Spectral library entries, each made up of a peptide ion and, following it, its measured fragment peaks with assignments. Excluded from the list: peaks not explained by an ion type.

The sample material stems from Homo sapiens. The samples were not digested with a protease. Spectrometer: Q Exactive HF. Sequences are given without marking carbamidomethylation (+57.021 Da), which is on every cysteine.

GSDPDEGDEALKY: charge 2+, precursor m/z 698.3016
127.050 11 b2-18
136.076 11 imm(Y)
182.081 6 y1
242.077 11 b3-18
310.176 19 y2
328.114 4 int. DPD
342.129 6 int. PDE
423.260 4 y3
514.177 7 int. PDEGD
795.387 13 y7
924.426 9 y8
1039.464 17 y9
1136.508 100 y10
How sure: near certain, 99%

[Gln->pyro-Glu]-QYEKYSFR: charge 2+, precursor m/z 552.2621
84.045 3 a1
84.081 9 imm(K-17)
102.056 7 imm(E)
120.081 5 imm(F)
136.076 7 imm(Y)
175.119 5 y1
247.108 9 a2
275.103 2 b2
322.187 3 y2
350.693 9 y5^2+
392.194 1 y3-17
406.210 6 y6-18^2+
409.220 22 y3
514.228 1 b4-18
572.283 52 y4
667.309 2 a5
677.292 2 b5-18
683.352 4 y5-17
695.303 4 b5
700.379 14 y5
811.406 1 y6-18
829.419 5 y6
1103.515 100 p
How sure: near certain, 99%

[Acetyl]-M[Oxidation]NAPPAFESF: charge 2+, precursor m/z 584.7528
84.045 12 imm(E-18)
102.055 12 imm(E)
120.081 92 imm(F)
166.086 75 y1
190.053 94 b1
235.108 9 y2-18
253.119 57 y2
266.150 35 int. APP
304.096 75 b2
375.134 46 b3
413.218 33 int. PPAF
445.209 10 int. PAFE
542.262 79 int. PPAFE
629.293 25 int. PPAFES
697.319 10 y6
776.363 17 y7-18
794.373 100 y7
How sure: near certain, 99%